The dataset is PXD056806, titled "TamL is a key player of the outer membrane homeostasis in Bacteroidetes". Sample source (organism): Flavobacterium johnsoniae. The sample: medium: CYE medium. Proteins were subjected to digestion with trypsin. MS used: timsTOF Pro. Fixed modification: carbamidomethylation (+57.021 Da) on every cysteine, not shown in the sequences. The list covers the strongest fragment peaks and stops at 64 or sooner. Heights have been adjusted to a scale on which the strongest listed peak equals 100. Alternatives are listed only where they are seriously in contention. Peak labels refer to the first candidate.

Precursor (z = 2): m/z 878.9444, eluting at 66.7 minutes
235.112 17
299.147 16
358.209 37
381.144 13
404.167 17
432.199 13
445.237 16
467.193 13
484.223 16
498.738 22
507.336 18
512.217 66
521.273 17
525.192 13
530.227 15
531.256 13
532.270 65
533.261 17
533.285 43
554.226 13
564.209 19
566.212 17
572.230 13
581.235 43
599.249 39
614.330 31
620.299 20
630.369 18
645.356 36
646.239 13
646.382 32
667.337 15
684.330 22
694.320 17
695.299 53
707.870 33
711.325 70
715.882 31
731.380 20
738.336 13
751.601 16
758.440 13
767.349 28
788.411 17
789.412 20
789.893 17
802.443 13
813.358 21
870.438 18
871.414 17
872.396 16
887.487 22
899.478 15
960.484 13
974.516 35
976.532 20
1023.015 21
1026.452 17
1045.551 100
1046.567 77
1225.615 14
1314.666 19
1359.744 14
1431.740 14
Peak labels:
358.209	y3 +NPK
445.237	y4 +S
532.270	y5 +S
645.356	y6 +I
758.440	y7 +I
887.487	y8 +E
974.516	y9 +S
1045.551	y10 +A
715.882	y14^2+
512.217	b4
599.249	b5 +S
1225.615	b11
614.330	y12-18^2+
788.411	y15-18^2+
581.235	b5-18
694.320	b6-18
695.299	b6-17
484.223	a4
870.438	prec-17^2+
Best candidate: YYANSLASEIISSNPK
Est. probability: 0.98
Could also be: n/a
Modifications: none
Formula: C78H121N19O27
Monoisotopic mass: 1755.8679 Da
Precursor error: +3.6 ppm
Matched intensity: 42%
Bond coverage: 11 of 15
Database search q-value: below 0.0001
From protein: Alpha-2-macroglobulin family protein (SAMN05444388_103406, A0A1M5LCA2)
Position in protein: 1547-1562